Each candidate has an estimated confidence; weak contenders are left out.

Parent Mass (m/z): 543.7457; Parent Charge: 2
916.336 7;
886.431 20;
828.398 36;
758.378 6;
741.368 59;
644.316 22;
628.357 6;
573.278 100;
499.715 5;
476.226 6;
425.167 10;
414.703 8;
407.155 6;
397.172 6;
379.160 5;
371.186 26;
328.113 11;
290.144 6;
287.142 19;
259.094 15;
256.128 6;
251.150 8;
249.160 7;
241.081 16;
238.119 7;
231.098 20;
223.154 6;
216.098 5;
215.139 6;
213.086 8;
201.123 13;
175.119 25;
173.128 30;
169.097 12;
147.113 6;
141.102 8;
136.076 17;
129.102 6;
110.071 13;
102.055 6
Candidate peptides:
1. EESPAPWDR, 99%
Modifications: none
Elemental formula: C47H67N13O17
Calculated monoisotopic mass: 1085.4778 Da
Intensity explained: 69%
Bond coverage: 7 of 8
Precursor neutral mass: 1085.477 Da
Stretches of unproven order: none
Marked peaks:
916.336 7 ?;
886.431 20 ?;
828.398 36 y7;
758.378 6 ?;
741.368 59 y6;
644.316 22 y5;
628.357 6 ?;
573.278 100 y4;
499.715 5 ?;
476.226 6 y3;
425.167 10 b4-H2O;
414.703 8 y7^2;
407.155 6 ?;
397.172 6 ?;
379.160 5 ?;
371.186 26 y6^2;
328.113 11 b3-H2O;
290.144 6 y2;
287.142 19 y4^2;
259.094 15 b2;
256.128 6 int. SPA;
251.150 8 ?;
249.160 7 ?;
241.081 16 b2-H2O;
238.119 7 int. SPA-H2O;
231.098 20 a2;
223.154 6 ?;
216.098 5 ?;
215.139 6 ?;
213.086 8 ?;
201.123 13 ?;
175.119 25 y1;
173.128 30 ?;
169.097 12 int. PA;
147.113 6 ?;
141.102 8 int. PA-CO;
136.076 17 ?;
129.102 6 ?;
110.071 13 ?;
102.055 6 a1

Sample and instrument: Sample details: run type: standard. Which fragmentation method? HCD. Sample: chemically synthesised peptides.